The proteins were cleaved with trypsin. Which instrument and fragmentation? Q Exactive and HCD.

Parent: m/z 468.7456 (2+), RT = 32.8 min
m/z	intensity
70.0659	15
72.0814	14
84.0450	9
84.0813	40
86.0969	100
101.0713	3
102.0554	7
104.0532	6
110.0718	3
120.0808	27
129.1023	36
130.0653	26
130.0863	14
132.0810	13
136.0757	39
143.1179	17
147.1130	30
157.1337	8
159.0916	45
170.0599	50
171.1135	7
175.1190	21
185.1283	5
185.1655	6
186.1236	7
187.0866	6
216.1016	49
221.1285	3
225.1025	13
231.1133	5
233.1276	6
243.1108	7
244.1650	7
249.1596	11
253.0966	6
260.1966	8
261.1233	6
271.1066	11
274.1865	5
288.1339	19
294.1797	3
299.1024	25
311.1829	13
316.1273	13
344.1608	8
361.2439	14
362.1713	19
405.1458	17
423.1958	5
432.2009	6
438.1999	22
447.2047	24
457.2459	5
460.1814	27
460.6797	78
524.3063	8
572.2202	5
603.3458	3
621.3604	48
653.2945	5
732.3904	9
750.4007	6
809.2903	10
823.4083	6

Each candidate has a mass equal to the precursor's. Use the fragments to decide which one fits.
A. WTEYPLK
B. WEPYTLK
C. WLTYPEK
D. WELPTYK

B

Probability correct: 0.99
Explained peaks: 70.0659 [immonium P], 84.0450 [immonium E-H2O], 84.0813 [immonium K-NH3], 86.0969 [immonium L/I], 102.0554 [immonium E], 129.1023 [y1-H2O], 130.0863 [y1-NH3], 136.0757 [immonium Y], 147.1130 [y1], 159.0916 [immonium W], 260.1966 [y2], 288.1339 [a2], 311.1829 [y5++], 316.1273 [b2], 344.1608 [internal PYT-H2O], 361.2439 [y3], 362.1713 [internal PYT], 524.3063 [y4], 603.3458 [y5-H2O], 621.3604 [y5], 732.3904 [y6-H2O], 750.4007 [y6]